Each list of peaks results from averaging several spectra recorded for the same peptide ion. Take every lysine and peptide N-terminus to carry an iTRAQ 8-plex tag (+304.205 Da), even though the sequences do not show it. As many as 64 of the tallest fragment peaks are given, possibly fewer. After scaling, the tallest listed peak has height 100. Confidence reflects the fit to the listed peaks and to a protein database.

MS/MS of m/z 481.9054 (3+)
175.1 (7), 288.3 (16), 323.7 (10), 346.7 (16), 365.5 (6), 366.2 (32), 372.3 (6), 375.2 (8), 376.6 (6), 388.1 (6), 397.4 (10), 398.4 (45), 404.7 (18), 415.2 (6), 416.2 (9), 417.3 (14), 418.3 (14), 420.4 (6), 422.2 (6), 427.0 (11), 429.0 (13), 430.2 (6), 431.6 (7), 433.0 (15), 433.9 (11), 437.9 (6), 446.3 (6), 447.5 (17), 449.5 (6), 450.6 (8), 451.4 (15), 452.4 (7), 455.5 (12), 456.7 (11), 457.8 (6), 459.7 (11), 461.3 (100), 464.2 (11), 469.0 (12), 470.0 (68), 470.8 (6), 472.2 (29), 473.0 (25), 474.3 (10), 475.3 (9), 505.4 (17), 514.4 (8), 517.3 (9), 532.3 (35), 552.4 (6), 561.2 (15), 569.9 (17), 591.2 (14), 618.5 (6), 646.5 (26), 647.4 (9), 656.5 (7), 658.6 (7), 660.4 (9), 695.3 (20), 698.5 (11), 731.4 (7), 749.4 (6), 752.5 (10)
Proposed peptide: N(deam)GNTGYDEIR
Confidence: fairly high, 95%
Alternative assignments: NGN(deam)TGYDEIR - very low, 5%
These differ only in where the modification sits.
Modifications: deamidation on N1
Chemical formula: C53[13C]7H94N17[15N]O23
Calculated mass: 1442.6944 Da
Intensity explained: 19%
Backbone bonds with an ion: 7 of 9
Species: Arabidopsis thaliana
Stretches of unproven order: G2-T4
Labelled peaks (best match): {"175.1": "y1", "288.3": "y2", "366.2": "b5-H2O^2+", "375.2": "b5^2+", "376.6": "y6^2+", "417.3": "y3", "420.4": "b1", "532.3": "y4", "569.9": "b8-H2O^2+", "695.3": "y5", "731.4": "b5-H2O", "749.4": "b5"}

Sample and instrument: organism=Arabidopsis thaliana. The spectra were recorded with CID fragmentation. The fragment scans are low resolution (about ±0.5 m/z).